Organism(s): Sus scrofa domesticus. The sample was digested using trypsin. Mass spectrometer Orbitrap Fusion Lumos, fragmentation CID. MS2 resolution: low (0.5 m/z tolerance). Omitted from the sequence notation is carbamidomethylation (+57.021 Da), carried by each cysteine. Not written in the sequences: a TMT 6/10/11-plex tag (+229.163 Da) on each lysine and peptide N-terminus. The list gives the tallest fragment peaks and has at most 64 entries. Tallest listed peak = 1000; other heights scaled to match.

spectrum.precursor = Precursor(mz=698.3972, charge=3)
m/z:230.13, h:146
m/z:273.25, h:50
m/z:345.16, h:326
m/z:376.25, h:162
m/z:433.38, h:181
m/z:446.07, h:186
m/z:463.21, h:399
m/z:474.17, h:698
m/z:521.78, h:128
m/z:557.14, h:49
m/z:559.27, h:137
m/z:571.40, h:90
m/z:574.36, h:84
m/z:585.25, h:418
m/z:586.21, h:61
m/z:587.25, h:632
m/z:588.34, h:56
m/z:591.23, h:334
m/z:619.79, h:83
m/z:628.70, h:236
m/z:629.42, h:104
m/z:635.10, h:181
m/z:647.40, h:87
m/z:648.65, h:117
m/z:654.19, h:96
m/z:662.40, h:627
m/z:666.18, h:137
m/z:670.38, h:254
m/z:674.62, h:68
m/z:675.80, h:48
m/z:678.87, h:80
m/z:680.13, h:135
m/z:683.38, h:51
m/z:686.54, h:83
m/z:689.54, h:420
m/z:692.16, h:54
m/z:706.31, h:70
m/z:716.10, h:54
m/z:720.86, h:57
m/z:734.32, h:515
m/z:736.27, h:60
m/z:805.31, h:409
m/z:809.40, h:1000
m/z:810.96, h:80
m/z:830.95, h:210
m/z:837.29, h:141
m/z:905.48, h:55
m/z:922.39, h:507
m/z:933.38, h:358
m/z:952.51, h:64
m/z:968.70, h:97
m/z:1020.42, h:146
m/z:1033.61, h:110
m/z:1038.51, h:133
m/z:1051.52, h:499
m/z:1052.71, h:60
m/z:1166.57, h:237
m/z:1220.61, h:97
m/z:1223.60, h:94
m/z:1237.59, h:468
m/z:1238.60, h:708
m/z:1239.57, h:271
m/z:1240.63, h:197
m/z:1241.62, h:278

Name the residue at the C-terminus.
It is lysine (K).

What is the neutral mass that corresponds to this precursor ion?
2092.170 Da. Working: subtract the proton mass 1.00728 from the m/z, then multiply by 3.

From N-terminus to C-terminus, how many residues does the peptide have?
Residue count: 13.

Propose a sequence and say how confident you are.
KPWTAVDTTSDGK, near certain, 99%

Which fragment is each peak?
y1 376.25; y2 433.38; b5²⁺ 521.78; a1 559.27; b6²⁺ 571.40; b1 587.25; b1+i 588.34; b7-H2O²⁺ 619.79; b7²⁺ 628.70; y4 635.10; b8-H2O²⁺ 670.38; b9-H2O²⁺ 720.86; y5 736.27; b11²⁺ 830.95; y6 837.29; y7 952.51; y8 1051.52; y8+i 1052.71; y10 1223.60

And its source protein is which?
Cation-independent mannose-6-phosphate receptor (A0A4X1VUZ3), residues 1105 to 1117 (not unique: other genes encoding it, 20).

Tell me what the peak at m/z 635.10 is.
At m/z 635.10: y4, corresponding to the last 4 residues (SDGK), charge 1+.